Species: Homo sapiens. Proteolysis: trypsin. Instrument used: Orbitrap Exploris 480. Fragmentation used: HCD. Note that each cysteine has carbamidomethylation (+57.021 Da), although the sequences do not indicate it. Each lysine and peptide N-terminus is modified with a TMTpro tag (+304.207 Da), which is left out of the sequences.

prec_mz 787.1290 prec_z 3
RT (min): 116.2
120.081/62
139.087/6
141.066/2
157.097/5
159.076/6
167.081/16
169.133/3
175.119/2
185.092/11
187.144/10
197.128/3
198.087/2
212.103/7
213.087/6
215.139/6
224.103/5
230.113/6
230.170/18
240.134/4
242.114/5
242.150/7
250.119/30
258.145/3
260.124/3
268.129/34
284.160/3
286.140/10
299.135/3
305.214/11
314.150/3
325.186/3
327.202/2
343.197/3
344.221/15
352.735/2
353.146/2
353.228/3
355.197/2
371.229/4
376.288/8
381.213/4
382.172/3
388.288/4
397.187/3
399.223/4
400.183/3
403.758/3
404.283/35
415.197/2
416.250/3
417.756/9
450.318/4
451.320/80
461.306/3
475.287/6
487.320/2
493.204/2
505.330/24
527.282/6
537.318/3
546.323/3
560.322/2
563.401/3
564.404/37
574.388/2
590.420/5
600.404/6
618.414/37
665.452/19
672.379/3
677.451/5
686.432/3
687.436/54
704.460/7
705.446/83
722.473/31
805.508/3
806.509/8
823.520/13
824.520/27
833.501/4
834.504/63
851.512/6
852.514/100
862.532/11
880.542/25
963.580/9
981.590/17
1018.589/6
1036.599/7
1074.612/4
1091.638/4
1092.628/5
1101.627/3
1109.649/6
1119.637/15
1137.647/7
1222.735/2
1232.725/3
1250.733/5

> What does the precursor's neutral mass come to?
By the relation M = (m/z − 1.00728) × 3, M is 2358.365 Da.

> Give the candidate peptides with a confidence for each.
VTLSFPSTLQTGTGTLK 99%

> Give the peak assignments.
120.081: imm(F), 141.066: int. TG-H2O, 157.097: int. PS-CO, 159.076: int. TG, 167.081: int. PS-H2O, 185.092: int. PS, 187.144: int. TL-CO, 197.128: int. TL-H2O, 212.103: int. QT-H2O, 215.139: int. TL, 230.113: int. QT, 242.114: int. TGT-H2O, 242.150: int. LQ, 260.124: int. TGT, 268.129: int. PST-H2O, 286.140: int. PST, 305.214: intact tag, 325.186: int. TLQ-H2O, 343.197: int. TLQ, 352.735: y4-H2O 2+, 353.228: y4-NH3 2+, 376.288: a1, 399.223: int. PSTL, 404.283: b1, 451.320: y1, 487.320: b2-H2O, 505.330: b2, 527.282: int. PSTLQ, 546.323: y8-H2O 2+, 564.404: y2, 590.420: a3, 600.404: b3-H2O, 618.414: b3, 665.452: y3, 677.451: a4, 687.436: b4-H2O, 704.460: y4-H2O, 705.446: b4, 722.473: y4, 805.508: y5-H2O, 823.520: y5, 824.520: a5, 834.504: b5-H2O, 852.514: b5, 862.532: y6-H2O, 880.542: y6, 963.580: y7-H2O, 981.590: y7, 1018.589: b7-H2O, 1036.599: b7, 1091.638: y8-H2O, 1092.628: y8-NH3, 1109.649: y8, 1119.637: b8-H2O, 1137.647: b8, 1222.735: y9, 1232.725: b9-H2O, 1250.733: b9

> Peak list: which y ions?
y1, y2, y3, y4, y5, y6, y7, y8 and y9.

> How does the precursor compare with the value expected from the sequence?
By calculation the m/z is 787.1291, which means an error of -0.2 ppm.

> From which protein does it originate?
Puromycin-sensitive aminopeptidase-like protein (NPEPPSL1, A6NEC2), residues 129 to 145 (other genes whose proteins hold it: 1).